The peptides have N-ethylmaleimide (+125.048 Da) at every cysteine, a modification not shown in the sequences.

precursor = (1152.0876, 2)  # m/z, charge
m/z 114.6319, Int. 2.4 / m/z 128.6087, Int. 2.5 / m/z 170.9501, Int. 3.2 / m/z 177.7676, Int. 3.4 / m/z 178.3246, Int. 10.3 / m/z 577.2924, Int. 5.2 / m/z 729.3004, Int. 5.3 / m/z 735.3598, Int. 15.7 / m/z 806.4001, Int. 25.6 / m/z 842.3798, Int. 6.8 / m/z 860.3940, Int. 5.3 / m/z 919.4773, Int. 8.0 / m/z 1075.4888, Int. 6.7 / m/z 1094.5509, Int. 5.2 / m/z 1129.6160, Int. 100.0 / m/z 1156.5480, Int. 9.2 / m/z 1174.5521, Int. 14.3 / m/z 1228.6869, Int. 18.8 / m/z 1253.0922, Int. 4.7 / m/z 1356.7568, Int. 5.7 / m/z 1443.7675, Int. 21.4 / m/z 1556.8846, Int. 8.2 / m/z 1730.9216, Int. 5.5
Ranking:
  SALDADSSLSQVPLIAGTGANSTK | 0.90
Elemental formula: C96H163N27O38
Theoretical neutral mass: 2302.1652 Da
Precursor error: -2.0 ppm
Explained intensity: 86%
Bonds covered: 9 of 23
Order taken from the database: S1-D6, S7-L9, P13-L14, G17-T18, G19-K24
Marked peaks:
- y12, 1129.6160
- y9, 806.4001
- y15, 1443.7675
- y13, 1228.6869
- y8, 735.3598
- b12, 1174.5521
- b12-18, 1156.5480
- y10, 919.4773
- b9-18, 842.3798
- b11, 1075.4888
- y14, 1356.7568
- y18, 1730.9216
- b8-18, 729.3004
- b9, 860.3940
- y6, 577.2924

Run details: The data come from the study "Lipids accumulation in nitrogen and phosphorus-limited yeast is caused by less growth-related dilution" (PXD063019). Species listed for the study: Yarrowia lipolytica and Rhodotorula toruloides. Recorded for this sample: strain: IFO0880; material: cells; method: label-free data-dependent acquisition, Orbitrap Fusion Lumos. The peptides come from proteins digested with trypsin. How were the ions fragmented? By HCD.